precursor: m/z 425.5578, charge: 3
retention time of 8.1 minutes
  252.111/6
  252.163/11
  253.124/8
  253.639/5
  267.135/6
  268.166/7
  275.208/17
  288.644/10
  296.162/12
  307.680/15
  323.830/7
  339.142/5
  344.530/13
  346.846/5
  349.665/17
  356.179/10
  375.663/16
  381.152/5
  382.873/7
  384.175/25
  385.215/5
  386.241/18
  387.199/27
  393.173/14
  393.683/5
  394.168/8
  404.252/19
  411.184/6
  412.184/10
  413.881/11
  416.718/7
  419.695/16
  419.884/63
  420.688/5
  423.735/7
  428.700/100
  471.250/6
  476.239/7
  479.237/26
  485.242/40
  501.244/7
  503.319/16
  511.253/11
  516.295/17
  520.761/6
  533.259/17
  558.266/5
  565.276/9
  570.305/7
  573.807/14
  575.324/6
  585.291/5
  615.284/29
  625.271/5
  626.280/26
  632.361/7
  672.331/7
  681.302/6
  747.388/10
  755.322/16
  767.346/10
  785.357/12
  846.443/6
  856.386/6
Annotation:
mz,ion
275.208,y2 +KK
404.252,y3 +E
503.319,y4 +V
252.163,y4(2+)
632.361,y5 +E
747.388,y6 +D
423.735,y7(2+) +V
516.295,y9(2+) +GK
344.530,y9(3+)
386.241,y3-H2O
307.680,y5-H2O(2+)
412.184,b4-NH3
511.253,b5-NH3
626.280,b6-NH3
755.322,b7-NH3
419.884,p-NH3(3+)
Interpretation: ENGKVDEVEKK
Posterior probability: 0.99
Modified residues: none
Elemental formula: C53H91N15O21
Calculated mass: 1273.6514 Da
Precursor mass error: +0.1 ppm
Share of listed intensity explained: 32%
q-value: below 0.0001
Observed mass: 1273.652 Da
Residues whose order the peaks leave open: E1-N2, G3-K4

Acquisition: Sample: Myxococcus xanthus. Sample conditions: material: cells; treatment: biotin 100 µM and cephalexin 35 µg/ml; time: 4 h; medium: 1% CTT liquid medium; extract: streptavidin enrichment of biotinylated proteins, on-bead tryptic digest. The protease used was trypsin. Instrument: Orbitrap Exploris 480, HCD.